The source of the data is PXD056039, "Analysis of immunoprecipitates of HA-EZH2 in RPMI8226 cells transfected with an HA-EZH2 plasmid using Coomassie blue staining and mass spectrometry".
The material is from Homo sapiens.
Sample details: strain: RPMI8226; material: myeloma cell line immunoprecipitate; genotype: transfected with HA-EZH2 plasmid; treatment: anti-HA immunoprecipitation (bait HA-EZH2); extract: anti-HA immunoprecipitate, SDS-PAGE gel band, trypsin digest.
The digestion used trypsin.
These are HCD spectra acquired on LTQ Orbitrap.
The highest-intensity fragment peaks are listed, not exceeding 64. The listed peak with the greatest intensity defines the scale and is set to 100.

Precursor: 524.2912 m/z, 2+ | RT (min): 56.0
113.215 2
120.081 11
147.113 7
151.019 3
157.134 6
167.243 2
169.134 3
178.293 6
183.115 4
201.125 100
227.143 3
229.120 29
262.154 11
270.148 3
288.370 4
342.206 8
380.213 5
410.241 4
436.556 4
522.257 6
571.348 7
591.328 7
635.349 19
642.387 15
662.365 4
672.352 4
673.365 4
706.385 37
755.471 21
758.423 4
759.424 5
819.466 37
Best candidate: DILALM[+15.9949]EVK - 99%
Elemental formula: C46H82N10O15S; Monoisotopic mass: 1046.5682 Da; Precursor mass error: -0.3 ppm; Cleavages seen: 6 of 8; Organism: Homo sapiens
Peak annotations: y1 at 147.113, a2 at 201.125, b2 at 229.120, b3 at 342.206, y7++ at 410.241, y4 at 522.257, y5-CH4SO at 571.348, y5 at 635.349, y6-CH4SO at 642.387, b6 at 673.365, y6 at 706.385, y7-CH4SO at 755.471, y7 at 819.466